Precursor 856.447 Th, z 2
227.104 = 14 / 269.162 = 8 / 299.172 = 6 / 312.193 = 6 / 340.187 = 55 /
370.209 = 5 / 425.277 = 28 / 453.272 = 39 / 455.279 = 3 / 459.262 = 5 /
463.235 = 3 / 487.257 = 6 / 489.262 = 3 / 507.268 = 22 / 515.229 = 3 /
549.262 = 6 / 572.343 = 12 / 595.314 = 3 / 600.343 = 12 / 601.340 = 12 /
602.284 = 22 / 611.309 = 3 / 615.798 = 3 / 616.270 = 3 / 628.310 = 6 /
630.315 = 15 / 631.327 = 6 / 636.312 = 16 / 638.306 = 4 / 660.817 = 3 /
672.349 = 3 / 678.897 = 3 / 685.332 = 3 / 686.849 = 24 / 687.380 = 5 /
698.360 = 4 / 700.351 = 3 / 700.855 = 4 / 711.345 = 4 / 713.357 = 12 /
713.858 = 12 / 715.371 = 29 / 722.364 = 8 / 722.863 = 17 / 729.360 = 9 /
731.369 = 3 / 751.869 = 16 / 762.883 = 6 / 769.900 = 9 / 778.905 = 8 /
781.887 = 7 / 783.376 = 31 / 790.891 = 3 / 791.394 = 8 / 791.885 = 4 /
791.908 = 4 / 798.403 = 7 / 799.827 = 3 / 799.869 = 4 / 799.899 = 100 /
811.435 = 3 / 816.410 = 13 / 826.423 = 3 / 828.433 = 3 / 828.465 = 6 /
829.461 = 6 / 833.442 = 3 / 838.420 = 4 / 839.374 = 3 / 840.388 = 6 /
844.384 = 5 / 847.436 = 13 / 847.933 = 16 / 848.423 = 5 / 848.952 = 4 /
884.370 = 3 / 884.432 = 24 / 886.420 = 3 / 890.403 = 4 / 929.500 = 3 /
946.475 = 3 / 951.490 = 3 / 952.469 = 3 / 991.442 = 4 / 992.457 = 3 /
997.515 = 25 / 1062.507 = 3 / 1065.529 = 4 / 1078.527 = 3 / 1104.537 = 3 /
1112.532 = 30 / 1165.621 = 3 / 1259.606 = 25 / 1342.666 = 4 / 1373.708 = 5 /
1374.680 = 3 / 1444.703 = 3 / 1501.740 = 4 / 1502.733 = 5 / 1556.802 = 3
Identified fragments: 269.162 [y2 +LH] | 370.209 [y3 +T] | 507.268 [y4 +H] | 636.312 [y5 +E] | 783.376 [y6 +F] | 884.432 [y7 +T] | 997.515 [y8 +L] | 1112.532 [y9 +D] | 1259.606 [y10 +F] | 630.315 [y10++] | 686.849 [y11++ +I] | 1501.740 [y12 +E] | 799.899 [y13++ +P] | 340.187 [b3 +IPE] | 453.272 [b4 +I] | 600.343 [b5 +F] | 715.371 [b6 +D] | 828.465 [b7 +L] | 929.500 [b8 +T] | 1342.666 [b11 +FEH] | 722.364 [b12++ +T] | 1556.802 [b13 +L] | 778.905 [b13++] | 489.262 [y4-H2O] | 790.891 [y13-H2O++] | 713.357 [b12-H2O++] | 769.900 [b13-H2O++] | 312.193 [a3] | 425.277 [a4] | 572.343 [a5] | 847.436 [prec-H2O++] | 847.933 [prec-NH3++] | 227.104 [int(PE)] | 487.257 [int(PEIF)] | 515.229 [int(TFEH)] | 602.284 [int(PEIFD)] | 713.858 [b12-H2O++ 13C] | 829.461 [b7 13C] | 1502.733 [y12 13C]
Top hit: IPEIFDLTFEHTLH (high, 99%)
Molecular formula: C81H118N18O23; Calculated monoisotopic mass: 1710.8617 Da; Share of listed intensity explained: 70%; Cleavages seen: 13 of 13; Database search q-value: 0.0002; Order not shown by the fragments: none

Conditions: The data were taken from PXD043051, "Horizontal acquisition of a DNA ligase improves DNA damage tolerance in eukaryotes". Organism(s): Adineta vaga. Conditions of this sample: material: whole animal soluble protein extract. Digestion protease: trypsin. Acquisition instrument: timsTOF Pro.